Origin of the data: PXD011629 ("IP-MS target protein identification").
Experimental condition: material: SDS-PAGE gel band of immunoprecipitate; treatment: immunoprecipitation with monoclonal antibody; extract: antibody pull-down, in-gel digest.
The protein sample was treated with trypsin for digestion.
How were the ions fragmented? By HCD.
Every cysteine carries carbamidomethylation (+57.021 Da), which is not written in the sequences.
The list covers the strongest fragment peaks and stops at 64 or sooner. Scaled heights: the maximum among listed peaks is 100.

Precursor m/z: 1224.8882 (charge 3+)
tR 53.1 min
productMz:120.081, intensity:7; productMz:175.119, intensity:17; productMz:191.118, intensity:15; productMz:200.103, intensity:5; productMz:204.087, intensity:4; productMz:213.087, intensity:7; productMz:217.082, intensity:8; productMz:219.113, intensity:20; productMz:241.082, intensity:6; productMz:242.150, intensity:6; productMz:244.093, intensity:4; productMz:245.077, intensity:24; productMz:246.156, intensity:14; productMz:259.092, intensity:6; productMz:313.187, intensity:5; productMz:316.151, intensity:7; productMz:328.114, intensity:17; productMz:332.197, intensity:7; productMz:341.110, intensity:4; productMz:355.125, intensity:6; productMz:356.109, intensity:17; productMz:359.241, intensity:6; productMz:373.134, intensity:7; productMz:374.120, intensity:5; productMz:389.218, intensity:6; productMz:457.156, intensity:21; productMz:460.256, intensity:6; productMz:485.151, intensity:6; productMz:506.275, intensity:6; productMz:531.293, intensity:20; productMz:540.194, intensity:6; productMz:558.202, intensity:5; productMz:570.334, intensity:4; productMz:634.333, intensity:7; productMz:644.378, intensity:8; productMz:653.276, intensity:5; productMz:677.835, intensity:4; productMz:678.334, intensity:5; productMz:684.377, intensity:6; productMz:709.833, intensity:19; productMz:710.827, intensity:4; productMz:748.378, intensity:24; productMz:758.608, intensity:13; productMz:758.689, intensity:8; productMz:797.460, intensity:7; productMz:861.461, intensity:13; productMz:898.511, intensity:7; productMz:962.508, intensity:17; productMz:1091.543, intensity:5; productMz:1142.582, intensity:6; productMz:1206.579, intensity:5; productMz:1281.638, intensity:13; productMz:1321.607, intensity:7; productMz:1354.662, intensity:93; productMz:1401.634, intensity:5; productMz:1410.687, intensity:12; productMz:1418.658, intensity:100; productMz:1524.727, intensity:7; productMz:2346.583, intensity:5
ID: AFLQAILEHEEENEEEDEVPDDETLNQM[Oxidation]IAR
Certainty: almost certain, 99%
Modified residues: oxidation on M28; Formula: C154H238N40O62S; Theoretical neutral mass: 3671.6421 Da; Error: +0.2 ppm; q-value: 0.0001; Protein match: SWI/SNF-related matrix-associated actin-dependent regulator of chromatin subfamily A member 2 (SMARCA2, P51531); Protein positions: 1215-1245; Protein's organism: Homo sapiens; Neutral mass: 3671.643 Da; Order not shown by the fragments: A1-F2, L7-E11, E14-V19
Marked peaks: 1418.658 is y_12, 1354.662 is y_12-CH4SO, 245.077 is internal ED, 748.378 is y_6, 457.156 is internal PDDE, 219.113 is b_2, 531.293 is b_5, 709.833 is y_12^2, 328.114 is internal PDD, 175.119 is y_1, 356.109 is internal EED-H2O, 962.508 is y_8, 191.118 is a_2, 246.156 is y_2, 861.461 is y_7, 1281.638 is b_11, 1410.687 is b_12, 644.378 is b_6, 217.082 is internal ED-CO, 634.333 is y_5, 797.460 is y_7-CH4SO, 373.134 is internal EEN, 120.081 is immonium F, 1321.607 is y_11, 213.087 is internal PD, 332.197 is b_3, 898.511 is y_8-CH4SO, 1524.727 is b_13, 359.241 is y_3, 241.082 is internal EE-H2O, 242.150 is internal LQ, 259.092 is internal EE, 460.256 is b_4, 1142.582 is y_10-CH4SO, 506.275 is y_4, 355.125 is internal EEN-H2O, 684.377 is y_6-CH4SO, 389.218 is internal FLQ, 1401.634 is y_12-NH3, 313.187 is internal LQA, 558.202 is internal PDDET, 1206.579 is y_10, 1091.543 is y_9, 374.120 is internal EED, 200.103 is internal QA, 678.334 is y_12-CH4SO^2 iso1, 244.093 is internal EN, 677.835 is y_12-CH4SO^2, 570.334 is y_5-CH4SO